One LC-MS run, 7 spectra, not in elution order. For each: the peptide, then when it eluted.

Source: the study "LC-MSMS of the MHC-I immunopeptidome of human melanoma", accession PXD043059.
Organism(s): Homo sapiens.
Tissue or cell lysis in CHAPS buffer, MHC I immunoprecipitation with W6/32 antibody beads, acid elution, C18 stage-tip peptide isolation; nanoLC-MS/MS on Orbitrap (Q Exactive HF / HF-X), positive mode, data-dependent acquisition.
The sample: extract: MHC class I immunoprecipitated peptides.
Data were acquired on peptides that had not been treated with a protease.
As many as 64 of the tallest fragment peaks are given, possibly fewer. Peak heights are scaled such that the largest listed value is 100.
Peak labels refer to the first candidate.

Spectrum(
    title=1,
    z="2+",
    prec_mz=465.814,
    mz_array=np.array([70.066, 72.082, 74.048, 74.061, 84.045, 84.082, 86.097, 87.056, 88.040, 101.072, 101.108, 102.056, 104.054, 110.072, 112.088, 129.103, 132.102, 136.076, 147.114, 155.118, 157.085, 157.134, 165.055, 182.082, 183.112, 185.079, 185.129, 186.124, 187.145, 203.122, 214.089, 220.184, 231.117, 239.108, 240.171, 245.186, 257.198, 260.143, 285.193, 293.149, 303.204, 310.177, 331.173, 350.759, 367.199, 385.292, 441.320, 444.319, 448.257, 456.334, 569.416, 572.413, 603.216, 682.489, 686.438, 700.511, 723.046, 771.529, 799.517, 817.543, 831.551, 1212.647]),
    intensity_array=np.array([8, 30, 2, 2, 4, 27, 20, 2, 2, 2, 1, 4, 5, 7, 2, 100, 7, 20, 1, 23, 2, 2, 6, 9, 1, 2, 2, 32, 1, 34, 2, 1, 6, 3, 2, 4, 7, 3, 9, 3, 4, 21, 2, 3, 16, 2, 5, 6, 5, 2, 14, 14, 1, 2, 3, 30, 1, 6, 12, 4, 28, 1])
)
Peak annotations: 132.102 (y1), 245.186 (y2), 444.319 (y4), 572.413 (y5), 700.511 (y6), 350.759 (y6^2+), 831.551 (y7), 231.117 (b2), 686.438 (b6), 799.517 (b7), 203.122 (a2), 771.529 (a7), 385.292 (internal KKK), 441.320 (internal KKAL), 456.334 (internal KKKA), 72.082 (immonium V), 84.082 (immonium K-17), 86.097 (immonium L/I), 101.108 (immonium K), 104.054 (immonium M)
Rank 1: VMKKKALL
Reliability: 99%
Competing matches: nothing close
Elution time: 26.4 minutes

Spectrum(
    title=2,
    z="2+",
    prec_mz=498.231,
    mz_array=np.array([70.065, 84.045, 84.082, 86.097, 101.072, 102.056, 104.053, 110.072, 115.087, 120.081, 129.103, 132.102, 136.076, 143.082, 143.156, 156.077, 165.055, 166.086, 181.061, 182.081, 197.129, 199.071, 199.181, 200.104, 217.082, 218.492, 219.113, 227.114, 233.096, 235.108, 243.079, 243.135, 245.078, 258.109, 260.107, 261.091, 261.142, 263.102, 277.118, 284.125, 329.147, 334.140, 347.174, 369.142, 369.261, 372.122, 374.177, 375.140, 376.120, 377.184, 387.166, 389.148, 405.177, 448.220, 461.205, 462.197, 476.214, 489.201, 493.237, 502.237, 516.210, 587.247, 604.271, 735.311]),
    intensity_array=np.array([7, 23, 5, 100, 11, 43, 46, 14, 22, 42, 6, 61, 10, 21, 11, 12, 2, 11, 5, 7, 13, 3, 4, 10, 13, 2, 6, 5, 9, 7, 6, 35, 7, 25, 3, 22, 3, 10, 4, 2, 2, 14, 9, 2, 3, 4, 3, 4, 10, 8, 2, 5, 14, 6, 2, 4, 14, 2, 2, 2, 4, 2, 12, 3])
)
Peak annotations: 132.102 (y1), 261.142 (y2), 143.082 (b2), 258.109 (b3), 405.177 (b4), 476.214 (b5), 604.271 (b6), 735.311 (b7), 243.135 (y2-18), 374.177 (y3-18), 502.237 (y4-18), 387.166 (b4-18), 587.247 (b6-17), 115.087 (a2), 377.184 (a4), 448.220 (a5), 200.104 (internal AQ), 219.113 (internal FA), 233.096 (internal ME-28), 235.108 (internal DF-28), 243.079 (internal ME-18), 260.107 (internal QM), 261.091 (internal ME), 263.102 (internal DF), 334.140 (internal ADF), 347.174 (internal FAQ), 389.148 (internal QME), 462.197 (internal DFAQ), 84.045 (immonium E-18), 86.097 (immonium L/I), 101.072 (immonium Q), 102.056 (immonium E), 104.053 (immonium M), 120.081 (immonium F)
Rank 1: AADFAQMEL
Reliability: 99%
Competing matches: nothing close
Elution time: 84.9 minutes

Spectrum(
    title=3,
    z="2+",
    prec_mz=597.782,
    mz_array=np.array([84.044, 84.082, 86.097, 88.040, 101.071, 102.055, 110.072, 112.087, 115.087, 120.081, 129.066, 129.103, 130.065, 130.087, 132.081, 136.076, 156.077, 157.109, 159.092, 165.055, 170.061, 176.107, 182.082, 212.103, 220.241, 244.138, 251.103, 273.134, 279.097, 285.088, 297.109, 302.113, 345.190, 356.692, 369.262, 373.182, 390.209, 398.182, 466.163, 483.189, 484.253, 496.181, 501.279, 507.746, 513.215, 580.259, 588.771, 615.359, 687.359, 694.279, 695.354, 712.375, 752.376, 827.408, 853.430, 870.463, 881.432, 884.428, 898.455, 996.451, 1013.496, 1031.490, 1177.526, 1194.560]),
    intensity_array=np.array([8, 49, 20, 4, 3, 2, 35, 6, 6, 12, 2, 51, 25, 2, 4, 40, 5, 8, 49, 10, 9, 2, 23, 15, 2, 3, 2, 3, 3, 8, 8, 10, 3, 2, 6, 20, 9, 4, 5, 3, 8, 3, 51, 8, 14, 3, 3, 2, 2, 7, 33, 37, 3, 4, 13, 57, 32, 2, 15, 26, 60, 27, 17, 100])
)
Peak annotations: 182.082 (y1), 297.109 (y2), 483.189 (y3), 694.279 (y5), 244.138 (b2), 373.182 (b3), 501.279 (b4), 712.375 (b6), 356.692 (b6^2+), 898.455 (b7), 1013.496 (b8), 279.097 (y2-18), 484.253 (b4-17), 695.354 (b6-17), 881.432 (b7-17), 996.451 (b8-17), 345.190 (a3), 870.463 (a7), 588.771 (p-18^2+), 1194.560 (p), 212.103 (internal PN), 302.113 (internal WD), 398.182 (internal PNW), 84.044 (immonium E-18), 84.082 (immonium K-17), 88.040 (immonium D), 102.055 (immonium E), 112.087 (immonium R-17), 136.076 (immonium Y), 159.092 (immonium W)
Rank 1: RSEKPNWDY
Reliability: 99%
Competing matches: nothing close
Elution time: 41.2 minutes

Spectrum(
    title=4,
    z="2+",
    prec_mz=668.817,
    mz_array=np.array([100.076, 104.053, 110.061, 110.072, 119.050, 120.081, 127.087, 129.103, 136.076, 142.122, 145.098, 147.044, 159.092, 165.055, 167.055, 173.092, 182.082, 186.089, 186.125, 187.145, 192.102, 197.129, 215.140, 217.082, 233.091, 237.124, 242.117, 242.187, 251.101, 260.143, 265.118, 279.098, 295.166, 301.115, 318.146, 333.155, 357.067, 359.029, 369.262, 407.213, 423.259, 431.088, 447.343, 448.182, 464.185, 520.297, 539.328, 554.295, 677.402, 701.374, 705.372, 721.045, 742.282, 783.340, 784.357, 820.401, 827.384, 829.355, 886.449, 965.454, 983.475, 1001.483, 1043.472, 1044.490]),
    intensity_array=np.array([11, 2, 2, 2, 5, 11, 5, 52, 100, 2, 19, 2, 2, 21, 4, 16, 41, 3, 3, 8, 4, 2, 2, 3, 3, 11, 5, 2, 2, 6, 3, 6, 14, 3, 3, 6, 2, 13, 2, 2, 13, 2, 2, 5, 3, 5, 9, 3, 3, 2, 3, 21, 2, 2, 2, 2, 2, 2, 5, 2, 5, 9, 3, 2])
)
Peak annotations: 182.082 (y1), 295.166 (y2), 423.259 (y3), 554.295 (y4), 701.374 (y5), 886.449 (y7), 1001.483 (y8), 173.092 (b2), 783.340 (b7), 983.475 (y8-18), 318.146 (b3-18), 145.098 (a2), 186.089 (internal GQ), 237.124 (internal TY-28), 242.187 (internal KL), 260.143 (internal MK), 265.118 (internal TY), 279.098 (internal YD), 301.115 (internal DGQ), 333.155 (internal GQF), 407.213 (internal FMK), 448.182 (internal DGQF), 520.297 (internal FMKL), 104.053 (immonium M), 120.081 (immonium F), 136.076 (immonium Y)
Rank 1: ATYDGQFMKLY
Reliability: 99%
Competing matches: nothing close
Elution time: 79.5 minutes

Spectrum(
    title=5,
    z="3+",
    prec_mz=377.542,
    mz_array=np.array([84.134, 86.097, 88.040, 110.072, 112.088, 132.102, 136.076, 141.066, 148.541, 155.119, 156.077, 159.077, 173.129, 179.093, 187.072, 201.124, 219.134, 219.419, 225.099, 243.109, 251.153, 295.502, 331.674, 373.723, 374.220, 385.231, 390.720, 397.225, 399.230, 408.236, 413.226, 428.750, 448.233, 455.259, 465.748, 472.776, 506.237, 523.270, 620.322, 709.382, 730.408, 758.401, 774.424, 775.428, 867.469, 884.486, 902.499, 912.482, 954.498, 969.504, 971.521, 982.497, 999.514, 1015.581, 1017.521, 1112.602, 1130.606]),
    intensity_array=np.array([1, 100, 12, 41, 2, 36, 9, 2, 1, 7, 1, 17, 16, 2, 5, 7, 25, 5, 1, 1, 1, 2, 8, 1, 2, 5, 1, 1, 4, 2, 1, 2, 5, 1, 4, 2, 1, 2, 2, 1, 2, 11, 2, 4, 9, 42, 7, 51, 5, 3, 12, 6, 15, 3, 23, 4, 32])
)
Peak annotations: 132.102 (y1), 219.134 (y2), 472.776 (y7^2+), 1015.581 (y8), 187.072 (b2), 506.237 (b4), 331.674 (b5^2+), 775.428 (b6), 912.482 (b7), 999.514 (b8), 201.124 (y2-18), 758.401 (b6-17), 448.233 (b7-17^2+), 982.497 (b8-17), 88.040 (a1), 159.077 (a2), 884.486 (a7), 971.521 (a8), 1130.606 (p), 225.099 (internal HS), 251.153 (internal IH), 86.097 (immonium L/I), 110.072 (immonium H), 112.088 (immonium R-17), 136.076 (immonium Y)
Rank 1: DAYRRIHSL
Reliability: 99%
Competing matches: nothing close
Elution time: 37.8 minutes

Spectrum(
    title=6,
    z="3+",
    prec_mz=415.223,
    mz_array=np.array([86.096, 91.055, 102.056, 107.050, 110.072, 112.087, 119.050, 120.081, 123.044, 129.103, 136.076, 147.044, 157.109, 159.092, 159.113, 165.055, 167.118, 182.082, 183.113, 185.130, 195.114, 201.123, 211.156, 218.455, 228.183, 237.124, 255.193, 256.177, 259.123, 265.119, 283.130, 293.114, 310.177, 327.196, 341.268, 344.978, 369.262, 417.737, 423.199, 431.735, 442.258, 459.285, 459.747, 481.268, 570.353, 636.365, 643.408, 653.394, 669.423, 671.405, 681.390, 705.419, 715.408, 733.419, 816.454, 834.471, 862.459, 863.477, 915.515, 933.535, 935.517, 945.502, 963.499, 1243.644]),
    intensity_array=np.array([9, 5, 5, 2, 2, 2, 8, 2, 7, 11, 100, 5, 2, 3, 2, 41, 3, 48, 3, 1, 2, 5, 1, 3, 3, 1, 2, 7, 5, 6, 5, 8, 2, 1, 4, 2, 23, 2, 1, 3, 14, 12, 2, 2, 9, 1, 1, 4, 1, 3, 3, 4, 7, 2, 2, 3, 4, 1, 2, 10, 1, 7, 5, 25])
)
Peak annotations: 182.082 (y1), 283.130 (y2), 256.177 (b2), 442.258 (b3), 570.353 (b4), 733.419 (b5), 862.459 (b6), 431.735 (b6^2+), 481.268 (b7^2+), 265.119 (y2-18), 715.408 (b5-18), 228.183 (a2), 705.419 (a5), 834.471 (a6), 1243.644 (p), 183.113 (internal VT-18), 201.123 (internal VT), 293.114 (internal YE), 102.056 (immonium E), 112.087 (immonium R-17), 136.076 (immonium Y), 159.092 (immonium W)
Rank 1: RVWKYEVTY
Reliability: 99%
Competing matches: nothing close
Elution time: 57.3 minutes

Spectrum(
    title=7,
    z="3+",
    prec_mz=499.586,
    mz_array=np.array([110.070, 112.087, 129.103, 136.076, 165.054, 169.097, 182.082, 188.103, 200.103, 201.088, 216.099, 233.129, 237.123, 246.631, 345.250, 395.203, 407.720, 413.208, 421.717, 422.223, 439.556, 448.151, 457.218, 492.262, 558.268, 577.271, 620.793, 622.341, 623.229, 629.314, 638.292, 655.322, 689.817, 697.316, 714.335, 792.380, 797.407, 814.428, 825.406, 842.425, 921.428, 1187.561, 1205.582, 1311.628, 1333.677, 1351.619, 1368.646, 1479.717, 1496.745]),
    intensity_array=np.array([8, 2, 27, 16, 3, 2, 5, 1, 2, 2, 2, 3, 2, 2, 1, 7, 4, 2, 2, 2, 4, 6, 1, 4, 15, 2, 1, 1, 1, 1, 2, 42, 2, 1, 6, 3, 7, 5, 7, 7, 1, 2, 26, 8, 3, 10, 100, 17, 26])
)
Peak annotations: 182.082 (y1), 395.203 (y3), 558.268 (y4), 655.322 (y5), 792.380 (y6), 921.428 (y7), 620.793 (y9^2+), 1311.628 (y10), 1368.646 (y11), 842.425 (b7), 421.717 (b7^2+), 638.292 (y5-17), 1351.619 (y11-17), 169.097 (b2-17), 825.406 (b7-17), 413.208 (b7-17^2+), 1496.745 (p), 110.070 (immonium H), 112.087 (immonium R-17), 136.076 (immonium Y)
Rank 1: KGAYREHPYGRY
Reliability: 99%
Competing matches: nothing close
Elution time: 23.5 minutes